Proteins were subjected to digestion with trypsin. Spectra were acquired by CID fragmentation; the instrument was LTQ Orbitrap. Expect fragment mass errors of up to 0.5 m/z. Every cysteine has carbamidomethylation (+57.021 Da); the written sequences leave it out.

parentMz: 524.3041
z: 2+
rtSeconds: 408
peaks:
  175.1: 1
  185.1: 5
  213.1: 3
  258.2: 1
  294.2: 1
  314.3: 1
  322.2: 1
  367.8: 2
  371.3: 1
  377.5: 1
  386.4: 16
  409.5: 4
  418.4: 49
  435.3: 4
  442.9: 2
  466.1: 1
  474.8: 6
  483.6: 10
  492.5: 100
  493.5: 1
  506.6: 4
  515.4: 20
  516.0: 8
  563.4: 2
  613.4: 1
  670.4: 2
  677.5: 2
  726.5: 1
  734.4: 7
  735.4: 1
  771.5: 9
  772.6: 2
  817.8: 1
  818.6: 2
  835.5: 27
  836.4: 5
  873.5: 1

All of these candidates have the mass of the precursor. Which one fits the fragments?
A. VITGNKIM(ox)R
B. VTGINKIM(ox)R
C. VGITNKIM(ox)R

It's A: VITGNKIM(ox)R.

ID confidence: 0.99
Ion assignments: 418.4 [y7++]; 835.5 [y7]; 515.4 [precursor-H2O++]; 734.4 [y6]; 474.8 [y8++]; 836.4 [y7 iso1]; 185.1 [a2]; 435.3 [y3]; 213.1 [b2]; 367.8 [y6++]; 677.5 [y5]; 818.6 [y7-NH3]; 322.2 [y2]; 371.3 [b4]; 613.4 [b6]; 726.5 [b7]; 873.5 [b8]; 735.4 [y6 iso1]